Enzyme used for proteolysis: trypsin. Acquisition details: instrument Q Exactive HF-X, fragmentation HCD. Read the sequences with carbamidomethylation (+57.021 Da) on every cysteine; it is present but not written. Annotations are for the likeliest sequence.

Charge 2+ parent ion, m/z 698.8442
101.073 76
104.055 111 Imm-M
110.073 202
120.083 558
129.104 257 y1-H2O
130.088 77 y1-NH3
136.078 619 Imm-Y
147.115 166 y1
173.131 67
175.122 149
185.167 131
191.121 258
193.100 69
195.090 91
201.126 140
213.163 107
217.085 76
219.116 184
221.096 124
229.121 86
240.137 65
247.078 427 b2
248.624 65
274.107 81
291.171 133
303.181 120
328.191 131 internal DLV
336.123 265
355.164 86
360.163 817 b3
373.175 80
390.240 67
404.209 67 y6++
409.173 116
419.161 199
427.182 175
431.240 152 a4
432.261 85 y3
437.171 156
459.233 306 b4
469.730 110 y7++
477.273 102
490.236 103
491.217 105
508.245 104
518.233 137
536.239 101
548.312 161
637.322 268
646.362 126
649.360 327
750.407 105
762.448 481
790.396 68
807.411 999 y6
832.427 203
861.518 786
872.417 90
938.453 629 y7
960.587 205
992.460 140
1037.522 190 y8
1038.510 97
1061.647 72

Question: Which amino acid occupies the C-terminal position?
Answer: Lysine [K].

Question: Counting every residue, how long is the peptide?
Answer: 11 residues in total.

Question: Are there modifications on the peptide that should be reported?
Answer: No reportable modification.

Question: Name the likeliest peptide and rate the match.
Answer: MDLVMPYDREK
Probability: 99%
Probable co-eluting peptide: YGDTVVLTASVGSK, charge 2, m/z 698.88; its peaks: b2 221.096, y3 291.171, b3 336.123, y4 390.240, b4 437.171, y5 477.273, b5 536.239, y6 548.312, y7 649.360, y8 762.448, y9 861.518, y10 960.587